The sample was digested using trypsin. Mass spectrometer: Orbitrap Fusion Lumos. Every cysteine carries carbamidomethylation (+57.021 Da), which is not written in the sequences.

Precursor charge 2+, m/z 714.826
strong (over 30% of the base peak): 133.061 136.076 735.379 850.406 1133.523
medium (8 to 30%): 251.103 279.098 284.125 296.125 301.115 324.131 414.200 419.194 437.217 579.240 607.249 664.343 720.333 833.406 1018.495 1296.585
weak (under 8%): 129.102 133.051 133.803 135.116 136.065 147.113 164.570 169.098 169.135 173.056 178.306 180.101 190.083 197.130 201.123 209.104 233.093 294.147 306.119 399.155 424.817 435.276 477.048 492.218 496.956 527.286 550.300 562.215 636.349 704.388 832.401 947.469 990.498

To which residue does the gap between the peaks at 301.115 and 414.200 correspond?
Difference 113.085, in line with leucine or isoleucine (L/I) (residue mass 113.084).

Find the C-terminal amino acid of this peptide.
Asparagine, written N.

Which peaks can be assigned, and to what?
y1 +N 133.061
y2 +Y 296.125
b2 +DG 173.056
b3 +Q 301.115
b4 +L 414.200
b5 +I 527.286
b6 +H 664.343
b7 +A 735.379
b10 +EPG 1018.495
b11 +D 1133.523
b12 +Y 1296.585
y2-NH3 279.098
a6 636.349
a10 990.498
internal HA 209.104
internal EPG 284.125
internal EPGD 399.155
internal LIHA 435.276
imm. Y 136.076

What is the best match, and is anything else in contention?
DGQLIHAEPGDYN
Chance of being right: 0.98
Runners-up: none close

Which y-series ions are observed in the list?
y1 and y2.

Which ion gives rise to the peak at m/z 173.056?
The signal at m/z 173.056 corresponds to b2, namely the first 2 residues (DG), charge 1+.

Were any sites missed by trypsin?
No missed cleavages.